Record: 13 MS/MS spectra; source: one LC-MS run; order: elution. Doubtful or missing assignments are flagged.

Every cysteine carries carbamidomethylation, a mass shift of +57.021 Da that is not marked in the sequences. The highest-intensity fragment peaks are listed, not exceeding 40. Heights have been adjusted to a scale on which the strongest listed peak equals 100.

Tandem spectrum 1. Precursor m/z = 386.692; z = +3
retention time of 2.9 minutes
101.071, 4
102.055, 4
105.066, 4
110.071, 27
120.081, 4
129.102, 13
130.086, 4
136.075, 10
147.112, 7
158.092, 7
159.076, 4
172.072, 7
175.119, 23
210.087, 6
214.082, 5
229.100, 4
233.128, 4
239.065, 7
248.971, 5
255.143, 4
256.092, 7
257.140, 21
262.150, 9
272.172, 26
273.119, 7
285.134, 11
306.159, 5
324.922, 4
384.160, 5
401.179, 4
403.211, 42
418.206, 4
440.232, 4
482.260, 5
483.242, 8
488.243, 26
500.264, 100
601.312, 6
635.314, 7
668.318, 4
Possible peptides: no peptide assigned

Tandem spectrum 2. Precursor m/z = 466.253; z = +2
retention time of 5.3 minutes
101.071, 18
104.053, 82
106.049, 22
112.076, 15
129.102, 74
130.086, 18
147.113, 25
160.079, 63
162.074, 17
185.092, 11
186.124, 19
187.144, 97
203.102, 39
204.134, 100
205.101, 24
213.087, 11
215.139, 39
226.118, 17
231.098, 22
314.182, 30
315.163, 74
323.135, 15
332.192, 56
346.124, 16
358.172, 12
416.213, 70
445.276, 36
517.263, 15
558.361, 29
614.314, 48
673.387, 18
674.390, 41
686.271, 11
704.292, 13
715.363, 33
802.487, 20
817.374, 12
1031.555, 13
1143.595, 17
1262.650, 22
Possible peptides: no peptide assigned

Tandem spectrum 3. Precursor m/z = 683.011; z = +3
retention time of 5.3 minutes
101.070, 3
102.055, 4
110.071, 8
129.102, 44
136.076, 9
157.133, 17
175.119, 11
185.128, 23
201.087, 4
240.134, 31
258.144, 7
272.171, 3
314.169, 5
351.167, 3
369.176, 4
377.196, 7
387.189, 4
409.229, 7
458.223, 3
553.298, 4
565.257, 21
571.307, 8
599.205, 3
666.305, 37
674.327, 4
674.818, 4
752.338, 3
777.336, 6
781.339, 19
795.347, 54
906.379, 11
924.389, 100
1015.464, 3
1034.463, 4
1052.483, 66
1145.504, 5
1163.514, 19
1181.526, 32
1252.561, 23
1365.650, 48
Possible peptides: unassigned

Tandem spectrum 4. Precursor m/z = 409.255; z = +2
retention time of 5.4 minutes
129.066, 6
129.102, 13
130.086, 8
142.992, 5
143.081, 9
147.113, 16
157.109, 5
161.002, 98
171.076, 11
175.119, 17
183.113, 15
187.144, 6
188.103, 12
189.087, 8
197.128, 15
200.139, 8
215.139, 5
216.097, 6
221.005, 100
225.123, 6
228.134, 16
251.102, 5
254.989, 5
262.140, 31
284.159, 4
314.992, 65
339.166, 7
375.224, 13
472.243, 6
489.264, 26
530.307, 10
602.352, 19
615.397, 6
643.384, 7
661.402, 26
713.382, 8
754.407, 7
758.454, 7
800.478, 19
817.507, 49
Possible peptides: unidentified

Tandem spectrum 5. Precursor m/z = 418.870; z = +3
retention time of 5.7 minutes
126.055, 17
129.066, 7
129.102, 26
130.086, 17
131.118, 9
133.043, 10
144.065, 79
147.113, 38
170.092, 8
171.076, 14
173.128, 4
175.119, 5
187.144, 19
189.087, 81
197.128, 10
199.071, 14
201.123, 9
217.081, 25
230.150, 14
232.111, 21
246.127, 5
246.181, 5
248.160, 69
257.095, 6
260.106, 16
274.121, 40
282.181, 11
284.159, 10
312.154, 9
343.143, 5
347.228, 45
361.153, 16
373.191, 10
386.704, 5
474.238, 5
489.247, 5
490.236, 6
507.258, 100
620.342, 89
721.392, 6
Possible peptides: no confident match

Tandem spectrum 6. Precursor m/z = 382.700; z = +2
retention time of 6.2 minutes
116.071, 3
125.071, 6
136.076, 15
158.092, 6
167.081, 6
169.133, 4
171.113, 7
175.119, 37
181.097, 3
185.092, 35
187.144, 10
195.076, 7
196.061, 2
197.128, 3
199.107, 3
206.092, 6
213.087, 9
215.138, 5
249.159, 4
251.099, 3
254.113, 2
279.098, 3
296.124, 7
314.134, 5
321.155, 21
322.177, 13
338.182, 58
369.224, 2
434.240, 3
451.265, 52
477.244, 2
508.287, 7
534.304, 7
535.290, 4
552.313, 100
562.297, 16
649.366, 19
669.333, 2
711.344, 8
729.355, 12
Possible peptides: unassigned

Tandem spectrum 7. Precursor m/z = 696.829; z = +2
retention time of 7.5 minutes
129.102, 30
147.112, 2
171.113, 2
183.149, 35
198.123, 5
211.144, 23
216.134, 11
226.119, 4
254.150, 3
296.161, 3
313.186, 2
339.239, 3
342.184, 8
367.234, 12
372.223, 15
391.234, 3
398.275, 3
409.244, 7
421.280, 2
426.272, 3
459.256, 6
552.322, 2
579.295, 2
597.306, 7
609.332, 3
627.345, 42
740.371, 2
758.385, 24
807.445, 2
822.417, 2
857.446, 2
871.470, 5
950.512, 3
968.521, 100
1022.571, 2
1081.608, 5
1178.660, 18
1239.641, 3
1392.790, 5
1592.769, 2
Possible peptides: no confident match

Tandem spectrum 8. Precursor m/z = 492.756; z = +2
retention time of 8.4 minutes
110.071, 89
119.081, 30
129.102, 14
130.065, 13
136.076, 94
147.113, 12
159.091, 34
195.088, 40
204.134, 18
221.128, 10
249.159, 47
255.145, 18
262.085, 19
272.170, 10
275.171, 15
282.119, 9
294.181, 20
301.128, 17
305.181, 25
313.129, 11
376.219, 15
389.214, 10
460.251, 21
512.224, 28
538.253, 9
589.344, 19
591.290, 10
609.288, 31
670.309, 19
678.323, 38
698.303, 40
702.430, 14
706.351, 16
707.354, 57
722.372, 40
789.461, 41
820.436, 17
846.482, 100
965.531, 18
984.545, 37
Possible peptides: unidentified

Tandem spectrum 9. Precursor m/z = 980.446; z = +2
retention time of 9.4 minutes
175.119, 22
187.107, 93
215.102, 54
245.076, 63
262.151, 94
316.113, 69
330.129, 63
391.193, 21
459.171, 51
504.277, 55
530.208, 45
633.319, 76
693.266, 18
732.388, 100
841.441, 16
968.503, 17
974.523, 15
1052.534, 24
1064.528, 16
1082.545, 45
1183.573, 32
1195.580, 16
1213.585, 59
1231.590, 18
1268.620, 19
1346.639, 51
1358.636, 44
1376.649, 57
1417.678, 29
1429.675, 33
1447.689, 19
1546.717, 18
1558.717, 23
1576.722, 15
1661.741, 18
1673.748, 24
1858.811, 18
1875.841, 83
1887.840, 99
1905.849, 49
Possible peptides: unknown

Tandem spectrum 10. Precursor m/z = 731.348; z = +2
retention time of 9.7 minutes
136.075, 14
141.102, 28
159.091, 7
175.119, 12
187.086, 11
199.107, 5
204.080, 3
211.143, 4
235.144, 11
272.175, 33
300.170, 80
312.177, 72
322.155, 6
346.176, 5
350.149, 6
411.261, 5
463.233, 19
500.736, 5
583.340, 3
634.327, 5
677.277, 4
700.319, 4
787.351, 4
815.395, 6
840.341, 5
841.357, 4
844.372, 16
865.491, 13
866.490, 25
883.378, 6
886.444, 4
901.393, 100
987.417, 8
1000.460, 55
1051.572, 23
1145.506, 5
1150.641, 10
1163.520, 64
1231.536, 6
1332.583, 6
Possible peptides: no confident match

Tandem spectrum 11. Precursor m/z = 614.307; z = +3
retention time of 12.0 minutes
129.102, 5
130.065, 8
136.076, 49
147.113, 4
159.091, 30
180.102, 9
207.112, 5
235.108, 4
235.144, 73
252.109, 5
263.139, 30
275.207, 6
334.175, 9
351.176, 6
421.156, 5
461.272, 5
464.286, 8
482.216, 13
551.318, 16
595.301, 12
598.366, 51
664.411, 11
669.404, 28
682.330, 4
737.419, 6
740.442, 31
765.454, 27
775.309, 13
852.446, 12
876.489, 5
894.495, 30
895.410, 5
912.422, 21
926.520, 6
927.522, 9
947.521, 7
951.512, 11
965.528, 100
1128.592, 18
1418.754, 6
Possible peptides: unidentified
A peptide near this m/z would explain some peaks: HNVMISTEWAAPNVLR, charge 3, m/z 613.32; its peaks: b2 252.11, b3 351.18, b4 482.22, b5 595.30, y5 598.37, y6 669.40, b6 682.33, y7 740.44, b8 912.42, y8 926.52

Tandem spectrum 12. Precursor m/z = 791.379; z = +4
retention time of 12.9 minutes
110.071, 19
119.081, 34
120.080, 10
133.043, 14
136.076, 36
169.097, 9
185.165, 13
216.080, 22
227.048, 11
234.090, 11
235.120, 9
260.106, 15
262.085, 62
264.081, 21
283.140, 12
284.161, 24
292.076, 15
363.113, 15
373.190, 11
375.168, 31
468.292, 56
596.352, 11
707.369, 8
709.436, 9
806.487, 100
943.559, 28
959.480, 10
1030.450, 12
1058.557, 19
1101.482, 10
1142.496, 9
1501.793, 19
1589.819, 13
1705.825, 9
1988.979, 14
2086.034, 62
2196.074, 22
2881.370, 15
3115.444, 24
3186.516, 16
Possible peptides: unassigned

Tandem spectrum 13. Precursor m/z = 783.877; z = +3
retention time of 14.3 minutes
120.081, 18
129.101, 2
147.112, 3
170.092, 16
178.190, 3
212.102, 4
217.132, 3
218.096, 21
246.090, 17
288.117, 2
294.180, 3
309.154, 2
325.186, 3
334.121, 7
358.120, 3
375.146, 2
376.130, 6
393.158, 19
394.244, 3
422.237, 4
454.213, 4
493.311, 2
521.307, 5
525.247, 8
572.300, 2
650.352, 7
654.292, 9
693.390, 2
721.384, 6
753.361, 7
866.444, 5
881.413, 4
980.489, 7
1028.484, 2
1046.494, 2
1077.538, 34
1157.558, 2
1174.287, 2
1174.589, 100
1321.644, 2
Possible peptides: unassigned
A peptide near this m/z would explain some peaks: NMFPPNLVEACFK, charge 2, m/z 783.88; its peaks: y1 147.11, b2 246.09, y2 294.18, b3 393.16, y3 454.21, y4 525.25, y5 654.29, y6 753.36, y7 866.44, y8 980.49, y9 1077.54, y10 1174.59

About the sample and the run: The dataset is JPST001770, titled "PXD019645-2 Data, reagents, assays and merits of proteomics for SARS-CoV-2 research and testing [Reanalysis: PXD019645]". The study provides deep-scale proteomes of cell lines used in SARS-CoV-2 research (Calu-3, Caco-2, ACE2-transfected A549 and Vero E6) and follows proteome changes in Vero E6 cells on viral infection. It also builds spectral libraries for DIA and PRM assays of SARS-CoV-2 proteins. Protease for the digest: trypsin. The mass spectrometer was Orbitrap Fusion Lumos.